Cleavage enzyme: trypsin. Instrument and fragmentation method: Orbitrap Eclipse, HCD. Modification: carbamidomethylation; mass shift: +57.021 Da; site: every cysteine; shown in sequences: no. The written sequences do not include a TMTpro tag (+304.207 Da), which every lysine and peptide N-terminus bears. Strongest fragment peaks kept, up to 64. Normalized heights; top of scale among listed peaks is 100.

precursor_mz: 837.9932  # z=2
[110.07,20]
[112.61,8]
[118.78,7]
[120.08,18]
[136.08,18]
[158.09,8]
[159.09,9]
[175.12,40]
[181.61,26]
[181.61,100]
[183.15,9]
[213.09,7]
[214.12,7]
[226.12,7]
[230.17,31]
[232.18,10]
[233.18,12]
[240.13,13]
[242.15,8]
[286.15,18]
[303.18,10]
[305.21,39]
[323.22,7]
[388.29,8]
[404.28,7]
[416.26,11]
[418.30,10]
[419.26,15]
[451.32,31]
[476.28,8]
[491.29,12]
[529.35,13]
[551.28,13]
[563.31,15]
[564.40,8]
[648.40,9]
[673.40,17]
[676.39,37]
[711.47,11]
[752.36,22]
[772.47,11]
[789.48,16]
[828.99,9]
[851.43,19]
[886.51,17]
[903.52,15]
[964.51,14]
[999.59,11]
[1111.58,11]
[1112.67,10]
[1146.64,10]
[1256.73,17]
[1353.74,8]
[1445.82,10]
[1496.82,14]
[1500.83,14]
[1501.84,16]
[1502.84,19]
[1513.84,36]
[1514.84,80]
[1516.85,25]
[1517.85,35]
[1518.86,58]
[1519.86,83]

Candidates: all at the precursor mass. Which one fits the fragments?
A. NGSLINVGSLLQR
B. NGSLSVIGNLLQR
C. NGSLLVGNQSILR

Choice A (NGSLINVGSLLQR). A count of matched b and y ions gives 17 for A, 12 for B and 10 for C.

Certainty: 99%
Assigned peaks: 158.09 y1-NH3; 175.12 y1; 286.15 y2-NH3; 303.18 y2; 305.21 intact tag; 416.26 y3; 419.26 b1; 476.28 b2; 491.29 y9-H2O^2+; 529.35 y4; 563.31 b3; 648.40 a4; 673.40 y6; 676.39 b4; 772.47 y7; 789.48 b5; 828.99 precursor-H2O^2+; 886.51 y8; 903.52 b6; 999.59 y9; 1112.67 y10; 1146.64 b9; 1256.73 y12